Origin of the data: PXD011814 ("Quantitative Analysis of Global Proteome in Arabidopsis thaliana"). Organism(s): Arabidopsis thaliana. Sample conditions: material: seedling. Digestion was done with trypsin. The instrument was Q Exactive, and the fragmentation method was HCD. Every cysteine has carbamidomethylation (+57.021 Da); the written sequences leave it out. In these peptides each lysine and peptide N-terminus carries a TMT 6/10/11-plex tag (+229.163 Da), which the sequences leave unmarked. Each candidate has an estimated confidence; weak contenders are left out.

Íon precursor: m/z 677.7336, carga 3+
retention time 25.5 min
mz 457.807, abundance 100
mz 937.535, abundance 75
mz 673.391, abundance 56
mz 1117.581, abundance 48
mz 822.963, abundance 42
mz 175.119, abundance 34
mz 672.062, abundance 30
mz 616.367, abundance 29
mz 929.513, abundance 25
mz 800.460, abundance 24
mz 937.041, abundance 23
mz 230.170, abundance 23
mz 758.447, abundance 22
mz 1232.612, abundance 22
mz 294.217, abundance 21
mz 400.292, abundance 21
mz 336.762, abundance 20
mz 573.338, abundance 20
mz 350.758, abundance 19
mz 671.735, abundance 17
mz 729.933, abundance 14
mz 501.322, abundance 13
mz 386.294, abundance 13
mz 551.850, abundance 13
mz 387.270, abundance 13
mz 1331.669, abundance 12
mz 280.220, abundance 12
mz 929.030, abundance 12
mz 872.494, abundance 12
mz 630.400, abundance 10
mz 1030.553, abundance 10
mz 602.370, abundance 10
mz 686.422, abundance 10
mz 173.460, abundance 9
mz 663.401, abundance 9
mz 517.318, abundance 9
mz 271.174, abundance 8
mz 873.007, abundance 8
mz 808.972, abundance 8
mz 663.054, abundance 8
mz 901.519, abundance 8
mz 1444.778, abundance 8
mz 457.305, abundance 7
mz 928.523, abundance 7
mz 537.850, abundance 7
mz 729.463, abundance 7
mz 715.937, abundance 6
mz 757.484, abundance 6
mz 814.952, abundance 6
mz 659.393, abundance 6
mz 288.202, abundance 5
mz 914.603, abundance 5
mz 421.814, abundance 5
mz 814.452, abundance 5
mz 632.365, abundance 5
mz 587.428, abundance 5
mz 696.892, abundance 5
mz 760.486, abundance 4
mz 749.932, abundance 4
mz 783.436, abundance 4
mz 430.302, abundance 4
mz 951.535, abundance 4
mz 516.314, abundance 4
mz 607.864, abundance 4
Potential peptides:
- KIVDSTENLGEVLR (confidence 99%)
Formula: C83[13C]8H157N21[15N]2O28 | Monoisotopic mass: 2030.1777 Da | Mass error: +0.6 ppm | Share of listed intensity explained: 71% | Cleavages seen: 13 of 13
Peak labels:
* 175.119 = y1
* 230.170 = cleaved tag
* 271.174 = y2-17
* 288.202 = y2
* 294.217 = b1^2
* 350.758 = b2^2
* 387.270 = y3
* 400.292 = b3^2
* 457.807 = b4^2
* 501.322 = b5^2
* 516.314 = y4
* 551.850 = b6^2
* 573.338 = y5
* 587.428 = b1
* 607.864 = b7-17^2
* 616.367 = b7^2
* 671.735 = precursor-18^3
* 672.062 = precursor-17^3
* 673.391 = b8^2
* 686.422 = y6
* 729.933 = b9^2
* 749.932 = b10-17^2
* 758.447 = b10^2
* 783.436 = y7-17
* 800.460 = y7
* 814.452 = b11-17^2
* 814.952 = b11-17^2 M+1
* 822.963 = b11^2
* 872.494 = b12^2
* 914.603 = b4
* 929.030 = b13^2
* 929.513 = y8
* 1030.553 = y9
* 1117.581 = y10
* 1232.612 = y11
* 1331.669 = y12
* 1444.778 = y13